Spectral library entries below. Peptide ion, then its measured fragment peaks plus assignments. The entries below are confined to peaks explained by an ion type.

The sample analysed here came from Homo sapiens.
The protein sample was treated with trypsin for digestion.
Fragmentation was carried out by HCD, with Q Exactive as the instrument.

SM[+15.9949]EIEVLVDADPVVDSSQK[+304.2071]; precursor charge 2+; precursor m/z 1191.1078
peak 102.055 5 (imm(E))
peak 169.134 7 (int PV-28)
peak 171.077 12 (b2-64)
peak 185.165 5 (int VL-28)
peak 197.129 18 (int PV)
peak 201.123 5 (int EV-28)
peak 213.087 4 (int DP)
peak 213.160 8 (int VL)
peak 215.139 10 (int EI-28)
peak 217.064 7 (b2-18)
peak 225.124 6 (int EI-18)
peak 229.119 11 (int EV)
peak 235.075 73 (b2)
peak 243.134 15 (int EI)
peak 259.075 4 (int M[+15.9949]E-18)
peak 277.085 13 (int M[+15.9949]E)
peak 296.197 5 (int PVV)
peak 300.119 14 (b3-64)
peak 305.214 15 (tag ion)
peak 312.155 5 (int DPV)
peak 324.192 4 (int IEV-18)
peak 328.187 5 (int LVD)
peak 342.202 15 (int IEV)
peak 346.107 18 (b3-18)
peak 354.165 8 (int EIE-18)
peak 364.117 100 (b3)
peak 372.178 9 (int EIE)
peak 390.169 15 (int M[+15.9949]EI)
peak 401.167 5 (int VDAD)
peak 411.225 9 (int DPVV)
peak 413.203 9 (b4-64)
peak 449.207 28 (a4)
peak 451.320 57 (y1)
peak 459.191 12 (b4-18)
peak 471.245 5 (int EIEV)
peak 477.201 36 (b4)
peak 519.211 8 (int M[+15.9949]EIE)
peak 542.246 8 (b5-64)
peak 562.352 7 (y2-17)
peak 578.248 6 (a5)
peak 579.378 24 (y2)
peak 588.233 17 (b5-18)
peak 606.243 31 (b5)
peak 641.313 6 (b6-64)
peak 666.411 27 (y3)
peak 677.317 6 (a6)
peak 687.301 13 (b6-18)
peak 705.312 20 (b6)
peak 753.443 66 (y4)
peak 818.396 10 (b7)
peak 868.470 45 (y5)
peak 967.538 32 (y6)
peak 1066.604 4 (y7)
peak 1145.642 6 (y8-18)
peak 1146.639 6 (y8-17)
peak 1163.660 84 (y8)
peak 1278.685 11 (y9)
peak 1349.717 7 (y10)
peak 1464.750 11 (y11)
peak 1563.813 6 (y12)
peak 1676.895 6 (y13)
Match confidence: confident

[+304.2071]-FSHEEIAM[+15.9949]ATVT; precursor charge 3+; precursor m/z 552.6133
peak 102.055 6 (y1-18)
peak 110.071 100 (imm(H))
peak 120.065 11 (y1)
peak 120.081 1 (imm(F))
peak 145.097 1 (int AT-28)
peak 155.081 4 (int AT-18)
peak 173.092 2 (int AT)
peak 201.123 3 (y2-18)
peak 219.079 5 (int AM[+15.9949])
peak 219.134 4 (y2)
peak 225.098 1 (int SH)
peak 259.092 2 (int EE)
peak 302.171 1 (y3-18)
peak 305.214 3 (tag ion)
peak 329.684 3 (b3-18^2)
peak 338.690 12 (b3^2)
peak 403.211 28 (b4^2)
peak 424.287 2 (a1)
peak 452.282 6 (b1)
peak 458.728 3 (b5-18^2)
peak 467.732 71 (b5^2)
peak 511.319 2 (a2)
peak 515.268 3 (b6-18^2)
peak 524.274 24 (b6^2)
peak 539.314 13 (b2)
peak 550.788 2 (b7-18^2)
peak 559.793 20 (b7^2)
peak 633.310 3 (b8^2)
peak 648.379 3 (a3)
peak 676.373 8 (b3)
peak 805.413 3 (b4)
peak 906.460 1 (a5)
peak 934.457 5 (b5)
peak 1047.535 1 (b6)
Match confidence: confident

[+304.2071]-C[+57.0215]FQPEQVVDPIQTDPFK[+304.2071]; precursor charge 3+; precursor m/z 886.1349
peak 101.071 13 (imm(Q))
peak 102.055 2 (imm(E))
peak 120.081 11 (imm(F))
peak 183.149 23 (int PI-28)
peak 185.092 5 (int DP-28)
peak 199.107 8 (int PE-28)
peak 200.139 3 (int QV-28)
peak 209.092 2 (int PE-18)
peak 211.144 10 (int PI)
peak 212.103 3 (int QT-18)
peak 213.087 9 (int DP)
peak 226.118 2 (int QP)
peak 227.102 18 (int PE)
peak 228.134 3 (int QV)
peak 230.113 4 (int QT)
peak 240.097 2 (int EQ-18)
peak 242.150 3 (int IQ)
peak 258.108 2 (int EQ)
peak 276.134 2 (int FQ)
peak 305.214 9 (tag ion)
peak 312.155 3 (int VDP)
peak 326.170 4 (int DPI)
peak 327.129 7 (int QTD-18)
peak 337.150 3 (int QPE-18)
peak 339.202 12 (int PIQ)
peak 343.196 2 (int IQT)
peak 345.140 5 (int QTD)
peak 348.223 7 (y3^2)
peak 355.160 37 (int QPE)
peak 437.249 3 (a1)
peak 442.229 2 (int QVVD)
peak 451.319 36 (y1)
peak 454.229 9 (int PEQV)
peak 465.244 26 (b1)
peak 511.285 2 (y6-18^2)
peak 553.297 2 (int PEQVV)
peak 555.276 6 (int PIQTD)
peak 584.318 6 (a2)
peak 598.387 13 (y2)
peak 612.312 24 (b2)
peak 668.324 4 (int PEQVVD)
peak 677.430 2 (y3-18)
peak 695.440 85 (y3)
peak 712.376 16 (a3)
peak 740.370 100 (b3)
peak 810.467 10 (y4)
peak 911.514 10 (y5)
peak 938.469 2 (a5)
peak 966.466 16 (b5)
peak 1021.558 2 (y6-18)
peak 1022.549 4 (y6-17)
peak 1039.574 3 (y6)
peak 1066.529 3 (a6)
peak 1094.524 17 (b6)
peak 1165.598 2 (a7)
peak 1193.593 8 (b7)
peak 1249.710 4 (y8)
peak 1292.661 4 (b8)
peak 1407.688 7 (b9)
Match confidence: confident

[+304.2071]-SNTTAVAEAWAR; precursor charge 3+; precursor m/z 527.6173
peak 102.055 9 (imm(E))
peak 112.087 4 (imm(R-17))
peak 143.118 26 (int AV-28)
peak 145.097 6 (int TA-28)
peak 155.082 5 (int TA-18)
peak 158.092 11 (y1-17)
peak 159.092 56 (imm(W))
peak 171.113 19 (int AV)
peak 173.092 16 (int TA)
peak 175.119 53 (y1)
peak 201.087 20 (int AE)
peak 229.130 19 (y2-17)
peak 230.129 11 (int AW-28)
peak 242.150 4 (int AVA)
peak 246.156 14 (y2)
peak 258.124 19 (int AW)
peak 272.124 16 (int AEA)
peak 305.214 18 (tag ion)
peak 364.252 6 (a1)
peak 369.156 4 (int EAW-18)
peak 371.193 6 (int AVAE)
peak 387.166 4 (int EAW)
peak 392.246 47 (b1)
peak 415.209 16 (y3-17)
peak 432.236 23 (y3)
peak 458.204 7 (int AEAW)
peak 478.295 8 (a2)
peak 486.245 5 (y4-17)
peak 488.279 7 (b2-18)
peak 503.273 58 (y4)
peak 506.290 58 (b2)
peak 579.342 13 (a3)
peak 589.325 35 (b3-18)
peak 607.337 34 (b3)
peak 614.305 6 (y5-18)
peak 632.315 52 (y5)
peak 680.388 7 (a4)
peak 690.375 38 (b4-18)
peak 703.352 100 (y6)
peak 708.385 27 (b4)
peak 751.427 9 (a5)
peak 761.411 14 (b5-18)
peak 779.422 45 (b5)
peak 802.421 38 (y7)
peak 873.458 38 (y8)
peak 974.507 6 (y9)
Match confidence: confident